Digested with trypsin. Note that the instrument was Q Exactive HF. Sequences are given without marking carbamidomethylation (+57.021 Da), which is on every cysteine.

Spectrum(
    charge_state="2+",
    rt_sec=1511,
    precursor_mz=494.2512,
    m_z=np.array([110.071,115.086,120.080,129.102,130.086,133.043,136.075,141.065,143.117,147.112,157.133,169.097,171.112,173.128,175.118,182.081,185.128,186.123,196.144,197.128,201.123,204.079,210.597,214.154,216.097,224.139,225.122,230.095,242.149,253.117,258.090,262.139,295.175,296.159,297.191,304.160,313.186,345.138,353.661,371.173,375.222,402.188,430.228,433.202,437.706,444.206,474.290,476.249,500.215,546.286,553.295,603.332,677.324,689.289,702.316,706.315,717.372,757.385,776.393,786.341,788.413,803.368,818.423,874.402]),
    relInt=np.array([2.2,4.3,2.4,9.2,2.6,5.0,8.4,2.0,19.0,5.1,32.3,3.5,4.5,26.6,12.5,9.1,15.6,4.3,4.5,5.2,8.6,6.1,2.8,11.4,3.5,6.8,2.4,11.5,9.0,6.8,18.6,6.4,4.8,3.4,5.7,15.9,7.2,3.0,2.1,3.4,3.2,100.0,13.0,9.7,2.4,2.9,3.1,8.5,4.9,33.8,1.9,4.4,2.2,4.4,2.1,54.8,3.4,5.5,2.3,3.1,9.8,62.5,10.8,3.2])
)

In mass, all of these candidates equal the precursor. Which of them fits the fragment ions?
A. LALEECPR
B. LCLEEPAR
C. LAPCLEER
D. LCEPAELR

Which one? C, LAPCLEER. A count of matched b and y ions gives 6 for A, 3 for B, 11 for C and 4 for D.

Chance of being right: 99%
Fragment matches: 402.188: y(6)^2 | 803.368: y(6) | 706.315: y(5) | 546.286: y(4) | 157.133: a(2) | 258.090: int(PC) | 304.160: y(2) | 185.128: b(2) | 175.118: y(1) | 230.095: int(PC-28) | 433.202: y(3) | 133.043: immonium C(cam) | 500.215: int(PCLE) | 689.289: y(5)-17 | 169.097: int(AP) | 371.173: int(PCL) | 874.402: y(7) | 786.341: y(6)-17 | 437.706: y(7)^2 | 353.661: y(5)^2